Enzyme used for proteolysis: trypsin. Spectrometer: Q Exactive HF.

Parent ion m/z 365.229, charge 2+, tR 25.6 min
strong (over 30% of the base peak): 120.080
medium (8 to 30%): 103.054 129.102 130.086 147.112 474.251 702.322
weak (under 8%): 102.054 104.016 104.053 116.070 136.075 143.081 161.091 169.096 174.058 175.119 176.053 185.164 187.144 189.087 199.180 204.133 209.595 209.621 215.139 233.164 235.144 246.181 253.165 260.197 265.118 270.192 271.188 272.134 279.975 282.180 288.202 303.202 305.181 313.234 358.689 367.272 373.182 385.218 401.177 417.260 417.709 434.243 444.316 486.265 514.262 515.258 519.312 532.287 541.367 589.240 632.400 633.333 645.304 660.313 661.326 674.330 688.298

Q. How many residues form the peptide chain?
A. Residue count: 7.

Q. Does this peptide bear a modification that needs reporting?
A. No modifications to list.

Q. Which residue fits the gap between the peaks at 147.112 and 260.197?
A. Gap of 113.085 observed, consistent with residue mass 113.084 for leucine or isoleucine (L/I).

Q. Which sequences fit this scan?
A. {"STPALLK": "probable, 85%"}

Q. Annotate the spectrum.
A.
m/z 147.11: y1+
m/z 260.20: y2+
m/z 444.32: y4+
m/z 541.37: y5+
m/z 271.19: y5++
m/z 189.09: b2+
m/z 129.10: y1-H2O+
m/z 130.09: y1-NH3+
m/z 161.09: a2+
Another precursor seems to contribute: FLRDEMGVK [z=3] - y2+ 246.18, y3+ 303.20, b3+ 417.26, y4+ 434.24, b4+ 532.29, b5+ 661.33